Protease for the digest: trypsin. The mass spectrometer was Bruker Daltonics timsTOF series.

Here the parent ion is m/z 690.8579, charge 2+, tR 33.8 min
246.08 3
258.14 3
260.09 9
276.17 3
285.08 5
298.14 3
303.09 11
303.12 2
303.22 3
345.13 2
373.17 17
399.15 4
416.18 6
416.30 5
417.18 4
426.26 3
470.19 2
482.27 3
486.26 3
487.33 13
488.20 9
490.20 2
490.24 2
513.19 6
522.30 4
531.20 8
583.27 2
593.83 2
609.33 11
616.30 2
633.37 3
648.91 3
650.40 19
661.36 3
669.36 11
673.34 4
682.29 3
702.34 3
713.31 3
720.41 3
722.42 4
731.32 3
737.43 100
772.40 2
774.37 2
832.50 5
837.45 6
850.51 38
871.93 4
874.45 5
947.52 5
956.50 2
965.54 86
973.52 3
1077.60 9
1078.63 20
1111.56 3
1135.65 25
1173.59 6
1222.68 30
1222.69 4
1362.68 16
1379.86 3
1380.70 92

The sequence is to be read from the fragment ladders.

Taking the precursor at m/z 690.8579 with its charge of 2+, we get a neutral mass of 1379.701 Da.

y series, read from the C-terminus, beginning at water plus a proton (19.018):
y(n) 416.30: +397.28 = a stretch of undetermined residues
y(n) 487.33: +71.03 = A
y(n) 650.40: +163.07 = Y
y(n) 737.43: +87.03 = S
y(n) 850.51: +113.08 = L/I
y(n) 965.54: +115.03 = D
y(n) 1078.63: +113.09 = L/I
y(n) 1135.65: +57.02 = G
y(n) 1222.68: +87.03 = S
MH+ minus the last y ion: 158.03 = D with the terminal +43.01

Starting from a proton (1.007), the b series reads from the N-terminus:
b2 246.08: +245.07 = a gap that could be M + N
b3 303.09: +57.01 = G
b4 416.18: +113.09 = L/I
b5 531.20: +115.02 = D
b7 731.32: +200.12 = a gap that could be L/I + S, or T + V

So far the sequence reads [+43.0058]-DSGLDLSYA[397.28], with masses in place of the unread parts. I and L are not distinguished.

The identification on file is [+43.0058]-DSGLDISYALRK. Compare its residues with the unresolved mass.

LRK weighs 397.280, for the gap of 397.28.
The whole peptide comes to 1379.704 Da, against 1379.701 measured.

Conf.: good
Assignments:
| m/z | ion |
|---|---|
| 246.08 | b2 |
| 258.14 | int. SGL |
| 285.08 | b3-H2O |
| 303.09 | b3 |
| 373.17 | int. SGLD |
| 416.18 | b4 |
| 416.30 | y3 |
| 487.33 | y4 |
| 513.19 | b5-H2O |
| 531.20 | b5 |
| 633.37 | y5-NH3 |
| 650.40 | y5 |
| 713.31 | b7-H2O |
| 720.41 | y6-NH3 |
| 731.32 | b7 |
| 737.43 | y6 |
| 832.50 | y7-H2O |
| 850.51 | y7 |
| 947.52 | y8-H2O |
| 965.54 | y8 |
| 1078.63 | y9 |
| 1135.65 | y10 |
| 1222.68 | y11 |
| 1380.70 | precursor |